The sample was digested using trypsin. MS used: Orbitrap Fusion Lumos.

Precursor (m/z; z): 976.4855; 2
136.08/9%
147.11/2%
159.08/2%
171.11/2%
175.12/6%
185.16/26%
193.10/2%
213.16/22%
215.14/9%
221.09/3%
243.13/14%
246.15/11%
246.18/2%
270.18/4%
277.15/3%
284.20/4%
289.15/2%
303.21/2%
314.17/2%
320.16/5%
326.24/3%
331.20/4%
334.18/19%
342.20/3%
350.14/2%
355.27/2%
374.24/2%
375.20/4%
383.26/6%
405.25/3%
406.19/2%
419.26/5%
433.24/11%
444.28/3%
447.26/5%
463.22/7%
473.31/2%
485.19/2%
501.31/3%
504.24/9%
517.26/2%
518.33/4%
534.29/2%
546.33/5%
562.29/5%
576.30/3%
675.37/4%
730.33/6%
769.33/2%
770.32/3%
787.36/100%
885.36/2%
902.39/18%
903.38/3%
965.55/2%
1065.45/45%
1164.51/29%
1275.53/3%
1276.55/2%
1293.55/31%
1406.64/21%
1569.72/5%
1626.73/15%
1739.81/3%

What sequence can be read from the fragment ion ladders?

For the precursor at m/z 976.4855 in charge state 2+, the neutral mass is 1950.956 Da.

y ions, from the C-terminus, starting at water plus a proton (19.018):
y1 175.12: +156.10 = R
y2 246.15: +71.03 = A
y3 375.20: +129.05 = E
y4 504.24: +129.04 = E
y6 730.33: +226.09 = a gap (could be E + P, in either order)
y7 787.36: +57.03 = G
y8 902.39: +115.03 = D
y9 1065.45: +163.06 = Y
y10 1164.51: +99.06 = V
y11 1293.55: +129.04 = E
y12 1406.64: +113.09 = L/I
y13 1569.72: +163.08 = Y
y14 1626.73: +57.01 = G
y15 1739.81: +113.08 = L/I
Delta (MH+ - last y): 212.15 = a gap (could be L/I + V, in either order)

With a proton (1.007) as the starting point, the b ladder from the N-terminus reads:
b2 213.16: +212.15 = a gap (could be L/I + V, in either order)
b3 326.24: +113.08 = L/I
b4 383.26: +57.02 = G
b5 546.33: +163.07 = Y

Result: [212.15 Da]LGYLEVYDG[226.09 Da]EEAR, incomplete where a mass is shown. Mass does not tell L from I, so L stands for either.

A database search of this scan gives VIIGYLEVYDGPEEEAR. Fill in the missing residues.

212.15 Da is VI, whose residues add up to 212.152.
226.09 Da is PE, whose residues add up to 226.095.
Whole peptide: calculated 1950.957 Da, measured 1950.956.

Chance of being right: 0.99
Assignments: 136.08 [immonium Y], 171.11 [int. IG], 175.12 [y1], 185.16 [a2], 193.10 [int. GY-CO], 213.16 [b2], 215.14 [int. LE-CO], 221.09 [int. GY], 243.13 [int. LE], 246.15 [y2], 277.15 [int. YL], 284.20 [int. IIG], 326.24 [b3], 334.18 [int. IGY], 342.20 [int. LEV], 355.27 [a4], 375.20 [y3], 383.26 [b4], 406.19 [int. YLE], 447.26 [int. IIGY], 463.22 [int. GYLE], 485.19 [int. PEEE], 504.24 [y4], 518.33 [a5], 546.33 [b5], 730.33 [y6], 770.32 [y7-NH3], 787.36 [y7], 885.36 [y8-NH3], 902.39 [y8], 1065.45 [y9], 1164.51 [y10], 1293.55 [y11], 1406.64 [y12], 1569.72 [y13], 1626.73 [y14], 1739.81 [y15]